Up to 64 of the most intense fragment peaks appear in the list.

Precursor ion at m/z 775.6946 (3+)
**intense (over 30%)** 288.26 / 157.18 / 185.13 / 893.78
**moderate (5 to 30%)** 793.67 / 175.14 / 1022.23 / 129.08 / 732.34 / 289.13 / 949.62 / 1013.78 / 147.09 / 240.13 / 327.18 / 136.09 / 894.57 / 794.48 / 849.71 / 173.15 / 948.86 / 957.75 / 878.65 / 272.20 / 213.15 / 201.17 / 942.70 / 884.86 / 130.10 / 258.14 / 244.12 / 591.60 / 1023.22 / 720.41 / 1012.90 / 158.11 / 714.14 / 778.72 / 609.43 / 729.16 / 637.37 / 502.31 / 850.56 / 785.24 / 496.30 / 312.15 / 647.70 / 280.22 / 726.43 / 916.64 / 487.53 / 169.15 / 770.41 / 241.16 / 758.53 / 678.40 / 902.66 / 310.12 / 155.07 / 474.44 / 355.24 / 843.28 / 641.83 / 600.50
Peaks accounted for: 175.14 [y1 +R], 288.26 [y2 +L], 474.44 [y4 +AD], 714.14 [y12^2], 942.70 [y16^2], 185.13 [b2 +AI], 843.28 [b15^2], 600.50 [y11-H3PO4^2], 729.16 [y13-H3PO4^2], 793.67 [y14-H3PO4^2], 893.78 [y16-H3PO4^2], 957.75 [y17-H3PO4^2], 1022.23 [y18-H3PO4^2], 157.18 [a2]
Leading candidate: AIEQSIEQEEGLNRSS(ph)ADLR
How sure: 0.55
Lower-ranked matches: AIEQSIEQEEGLNRS(ph)SADLR [0.40]
Protein: Syntaxin-1B (Stx1b, P61264)
Position in protein: 94-113
Taxon: Mus musculus
Precursor neutral mass: 2324.062 Da

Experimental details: The sample is from Mus musculus. Instrument used: Orbitrap Fusion Lumos. Fragment tolerance: 0.5 m/z.